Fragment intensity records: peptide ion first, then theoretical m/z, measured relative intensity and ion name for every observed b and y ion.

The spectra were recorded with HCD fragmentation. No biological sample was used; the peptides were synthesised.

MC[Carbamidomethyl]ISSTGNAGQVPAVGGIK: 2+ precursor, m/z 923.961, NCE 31
147.1128:4 = y1
260.1969:2 = y2
292.0784:51 = b2
317.2183:3 = y3
374.2398:26 = y4
405.1625:14 = b3
473.3082:10 = y5
492.1945:8 = b4
544.3453:4 = y6
641.3981:100 = y7
740.4665:17 = y8
851.3386:1 = b8
868.5251:4 = y9
922.3757:7 = b9
925.5466:28 = y10
979.3972:1 = b10
996.5837:14 = y11
1107.4558:2 = b11
1110.6266:6 = y12
1167.6481:19 = y13
1206.5242:4 = b12
1268.6957:10 = y14
1355.7278:9 = y15
1442.7598:13 = y16
1555.8439:3 = y17

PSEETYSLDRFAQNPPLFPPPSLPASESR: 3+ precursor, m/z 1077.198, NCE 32
175.1190:3 = y1
185.0921:5 = b2
262.1510:9 = y2
314.1347:4 = b3
380.2034:1 = y7 2+
391.1936:1 = y3
443.1772:7 = b4
472.2458:9 = y9 2+
478.2256:1 = y4
520.7722:51 = y10 2+
544.2249:3 = b5
549.2627:1 = y5
569.2986:62 = y11 2+
642.8328:2 = y12 2+
646.3155:18 = y6
663.3041:2 = b11 2+
698.8226:2 = b12 2+
759.3995:3 = y7
762.8519:6 = b13 2+
794.3203:1 = b7
796.4276:32 = y15 2+
819.8734:16 = b14 2+
846.4316:5 = y8
868.3997:15 = b15 2+
907.4044:1 = b8
916.9261:7 = b16 2+
943.4843:23 = y9
973.4681:6 = b17 2+
1040.5371:34 = y10
1047.0023:7 = b18 2+
1095.5287:3 = b19 2+
1104.5817:2 = y20 2+
1137.5898:100 = y11
1162.0951:2 = y21 2+
1178.5323:2 = b10
1218.6372:1 = y22 2+
1262.1532:3 = y23 2+
1284.6583:16 = y12
1325.6008:3 = b11
1343.6848:2 = y24 2+
1396.6379:4 = b12
1397.7423:4 = y13
1494.7952:10 = y14
1524.6965:7 = b13
1591.8479:5 = y15
1638.7395:19 = b14
1945.9291:1 = b17

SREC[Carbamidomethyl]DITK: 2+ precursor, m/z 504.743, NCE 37
147.1128:21 = y1
244.1404:2 = b2
248.1605:19 = y2
324.6239:2 = b5 2+
361.2445:4 = y3
373.1830:2 = b3
431.6898:4 = b7 2+
533.2137:5 = b4
648.2406:100 = b5
761.3246:14 = b6
765.3447:1 = y6
862.3723:5 = b7

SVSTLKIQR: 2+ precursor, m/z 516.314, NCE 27
175.1190:7 = y1
187.1077:33 = b2
272.6819:1 = y4 2+
274.1397:6 = b3
303.1775:7 = y2
329.2239:3 = y5 2+
375.1874:3 = b4
379.7478:12 = y6 2+
416.2616:18 = y3
423.2638:100 = y7 2+
472.7980:10 = y8 2+
488.2715:2 = b5
544.3566:26 = y4
616.3665:1 = b6
657.4406:13 = y5
729.4505:1 = b7
758.4883:10 = y6
845.5203:47 = y7
857.5091:1 = b8
944.5887:1 = y8

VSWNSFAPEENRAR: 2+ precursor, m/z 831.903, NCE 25
175.1190:60 = y1
246.1561:16 = y2
516.3001:70 = y4
545.2755:34 = y9 2+
588.7914:36 = y10 2+
645.3427:56 = y5
645.8129:17 = y11 2+
738.8525:34 = y12 2+
782.3686:20 = y13 2+
792.3675:34 = b7
871.4380:100 = y7
942.4752:27 = y8
1488.6866:16 = b13

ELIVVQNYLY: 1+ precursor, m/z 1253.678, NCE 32
243.1339:57 = b2
295.1652:3 = y2
356.2180:100 = b3
455.2864:71 = b4
554.3548:27 = b5
682.4134:7 = b6
796.4564:12 = b7
959.5197:20 = b8

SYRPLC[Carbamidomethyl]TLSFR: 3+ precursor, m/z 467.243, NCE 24
175.1190:7 = y1
204.1055:1 = b3 2+
205.1133:1 = y3 2+
251.1026:6 = b2
252.6319:1 = b4 2+
261.6554:3 = y4 2+
309.1739:7 = b5 2+
312.1792:2 = y5 2+
322.1874:9 = y2
389.1892:21 = b6 2+
392.1945:6 = y6 2+
407.2037:12 = b3
409.2194:100 = y3
439.7131:14 = b7 2+
448.7366:1 = y7 2+
496.2551:3 = b8 2+
497.2629:3 = y8 2+
504.2565:1 = b4
522.3035:49 = y4
539.7711:1 = b9 2+
575.3135:53 = y9 2+
617.3406:50 = b5
623.3511:67 = y5
656.8452:11 = y10 2+
777.3712:12 = b6
783.3818:12 = y6
878.4189:21 = b7
991.5030:1 = b8

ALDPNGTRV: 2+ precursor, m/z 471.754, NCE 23
118.0863:1 = y1
185.1284:39 = b2
273.6534:1 = y5 2+
274.1874:1 = y2
300.1554:46 = b3
322.1797:81 = y6 2+
375.2350:1 = y3
379.6932:50 = y7 2+
397.2082:1 = b4
413.2143:2 = b8 2+
432.2565:6 = y4
436.2352:3 = y8 2+
511.2511:1 = b5
546.2994:7 = y5
568.2725:1 = b6
643.3522:100 = y6
669.3203:1 = b7
758.3792:61 = y7
825.4213:1 = b8
871.4632:1 = y8

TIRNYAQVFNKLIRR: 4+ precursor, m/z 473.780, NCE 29
175.1190:10 = y1
215.1390:3 = b2
243.1452:1 = b4 2+
316.2030:4 = y7 3+
324.6768:11 = b5 2+
331.2201:1 = y2
343.2452:1 = y5 2+
349.2258:6 = y8 3+
360.1954:9 = b6 2+
371.2401:3 = b3
391.9120:2 = y9 3+
400.2667:8 = y6 2+
415.5911:2 = y10 3+
424.2247:6 = b7 2+
473.8009:85 = y7 2+
485.2831:10 = b4
523.3351:78 = y8 2+
547.2931:3 = b9 2+
557.3882:1 = y4
559.9935:23 = y13 3+
573.3336:1 = b14 3+
587.3644:100 = y9 2+
597.6882:9 = y14 3+
622.8829:11 = y10 2+
648.3464:23 = b5
719.3835:18 = b6
847.4421:11 = b7

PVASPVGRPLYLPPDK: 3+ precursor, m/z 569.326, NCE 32
147.1128:39 = y1
197.1284:52 = b2
268.1656:26 = b3
355.1976:10 = b4
359.1925:21 = y3
456.2453:100 = y4
676.3903:40 = y12 2+
719.9062:29 = y13 2+
755.4248:81 = y14 2+
804.9590:26 = y15 2+
942.5295:10 = y8

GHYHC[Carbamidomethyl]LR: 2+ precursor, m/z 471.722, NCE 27
175.1190:22 = y1
195.0876:73 = b2
358.1510:26 = b3
374.6816:5 = y5 2+
443.2111:7 = y6 2+
448.2337:18 = y3
585.2926:42 = y4
748.3559:100 = y5

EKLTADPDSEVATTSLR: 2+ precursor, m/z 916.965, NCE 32
175.1190:7 = y1
258.1448:13 = b2
371.2289:32 = b3
375.2350:3 = y3
472.2766:7 = b4
543.3137:3 = b5
577.3304:2 = y5
588.2988:5 = y11 2+
648.3675:8 = y6
658.3406:17 = b6
852.4442:5 = y16 2+
876.4785:3 = y8
963.5106:20 = y9
1078.5375:3 = y10
1175.5902:100 = y11
1290.6172:20 = y12
1361.6543:17 = y13
1462.7020:21 = y14
1575.7860:9 = y15